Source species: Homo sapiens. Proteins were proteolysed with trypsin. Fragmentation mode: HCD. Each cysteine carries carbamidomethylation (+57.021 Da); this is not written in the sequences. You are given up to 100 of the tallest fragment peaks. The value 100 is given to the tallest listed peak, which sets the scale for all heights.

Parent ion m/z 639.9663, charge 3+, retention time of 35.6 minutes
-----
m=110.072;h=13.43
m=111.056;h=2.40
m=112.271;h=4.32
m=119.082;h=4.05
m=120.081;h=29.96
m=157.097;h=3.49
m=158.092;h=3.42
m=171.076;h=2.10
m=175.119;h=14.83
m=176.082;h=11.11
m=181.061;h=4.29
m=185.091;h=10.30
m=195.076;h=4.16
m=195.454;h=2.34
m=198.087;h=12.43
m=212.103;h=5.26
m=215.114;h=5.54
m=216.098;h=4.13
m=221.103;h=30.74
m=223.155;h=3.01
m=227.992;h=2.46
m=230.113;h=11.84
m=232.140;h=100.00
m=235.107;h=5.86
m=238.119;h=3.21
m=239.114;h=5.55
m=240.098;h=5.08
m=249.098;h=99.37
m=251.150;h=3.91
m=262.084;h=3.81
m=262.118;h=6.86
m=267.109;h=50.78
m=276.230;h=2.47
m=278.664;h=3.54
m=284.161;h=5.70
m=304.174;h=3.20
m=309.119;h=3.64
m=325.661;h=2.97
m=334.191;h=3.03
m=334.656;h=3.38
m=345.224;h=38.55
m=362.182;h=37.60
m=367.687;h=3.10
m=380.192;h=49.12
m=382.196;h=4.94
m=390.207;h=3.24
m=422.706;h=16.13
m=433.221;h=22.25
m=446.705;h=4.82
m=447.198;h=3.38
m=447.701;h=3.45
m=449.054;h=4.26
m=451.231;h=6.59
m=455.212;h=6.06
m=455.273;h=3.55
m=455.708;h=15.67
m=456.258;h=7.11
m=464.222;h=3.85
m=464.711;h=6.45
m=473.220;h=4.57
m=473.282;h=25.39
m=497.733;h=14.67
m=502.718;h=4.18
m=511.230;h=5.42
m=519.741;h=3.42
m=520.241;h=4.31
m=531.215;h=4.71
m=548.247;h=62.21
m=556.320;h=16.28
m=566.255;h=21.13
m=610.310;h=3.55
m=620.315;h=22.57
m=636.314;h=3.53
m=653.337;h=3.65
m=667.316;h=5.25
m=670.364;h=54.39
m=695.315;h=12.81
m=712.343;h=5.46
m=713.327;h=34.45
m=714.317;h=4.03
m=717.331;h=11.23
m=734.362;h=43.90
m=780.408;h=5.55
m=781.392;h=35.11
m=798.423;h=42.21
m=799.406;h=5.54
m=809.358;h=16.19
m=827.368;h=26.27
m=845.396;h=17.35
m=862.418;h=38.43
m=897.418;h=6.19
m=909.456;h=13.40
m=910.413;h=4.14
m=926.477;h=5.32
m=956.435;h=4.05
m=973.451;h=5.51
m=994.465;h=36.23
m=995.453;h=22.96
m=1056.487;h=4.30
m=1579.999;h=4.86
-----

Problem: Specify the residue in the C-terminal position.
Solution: It is arginine (R).

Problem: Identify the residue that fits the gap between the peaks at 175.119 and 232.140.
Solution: The interval measures 57.021 and matches glycine (G), residue mass 57.021.

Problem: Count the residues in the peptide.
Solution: The peptide has 16 residues.

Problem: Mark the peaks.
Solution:
- 175.119: y1
- 232.140: y2
- 345.224: y3
- 473.282: y4
- 620.315: y5
- 734.362: y6
- 367.687: y6^2
- 862.418: y7
- 267.109: b2
- 380.192: b3
- 451.231: b4
- 566.255: b5
- 713.327: b6
- 827.368: b7
- 464.711: b8^2
- 158.092: y1-NH3
- 215.114: y2-NH3
- 455.273: y4-H2O
- 456.258: y4-NH3
- 556.320: y5-CH4SO
- 670.364: y6-CH4SO
- 717.331: y6-NH3
- 798.423: y7-CH4SO
- 845.396: y7-NH3
- 926.477: y8-CH4SO
- 973.451: y8-NH3
- 249.098: b2-H2O
- 362.182: b3-H2O
- 433.221: b4-H2O
- 548.247: b5-H2O
- 695.315: b6-H2O
- 809.358: b7-H2O
- 910.413: b8-H2O
- 455.708: b8-H2O^2
- 519.741: b9-H2O^2
- 239.114: a2
- 198.087: internal NT-H2O
- 212.103: internal TQ-H2O
- 216.098: internal NT
- 223.155: internal HI-CO
- 230.113: internal TQ
- 251.150: internal HI
- 262.084: internal NM[+15.9949]
- 262.118: internal FN
- 110.072: H immonium
- 120.081: F immonium
- 520.241: b9-H2O^2 isotope

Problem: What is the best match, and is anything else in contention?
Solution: EHIADFNTQQNM[+15.9949]QLGR
Confidence in the match: 99%